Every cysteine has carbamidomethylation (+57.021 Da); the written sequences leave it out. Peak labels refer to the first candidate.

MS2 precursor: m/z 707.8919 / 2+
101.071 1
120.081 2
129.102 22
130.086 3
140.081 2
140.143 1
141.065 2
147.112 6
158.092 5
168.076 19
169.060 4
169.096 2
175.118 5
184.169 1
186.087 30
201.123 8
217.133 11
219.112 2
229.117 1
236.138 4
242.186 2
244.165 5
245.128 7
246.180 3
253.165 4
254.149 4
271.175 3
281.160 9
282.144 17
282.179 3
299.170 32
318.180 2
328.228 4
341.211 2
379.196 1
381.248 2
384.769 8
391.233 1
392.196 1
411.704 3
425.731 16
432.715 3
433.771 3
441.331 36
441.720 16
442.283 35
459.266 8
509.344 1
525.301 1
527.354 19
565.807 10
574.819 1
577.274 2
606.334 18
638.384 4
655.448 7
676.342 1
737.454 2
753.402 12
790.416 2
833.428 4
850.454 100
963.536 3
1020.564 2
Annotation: none made
Ranking: not identified
Neutral mass: 1413.769 Da

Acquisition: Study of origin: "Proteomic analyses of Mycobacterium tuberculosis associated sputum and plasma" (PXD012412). Organisms in this study: Mycobacterium tuberculosis and Homo sapiens. Sample conditions: material: blood plasma; extract: FASP tryptic digest. Protease for the digest: trypsin. Instrument: Q Exactive (fragmentation by HCD).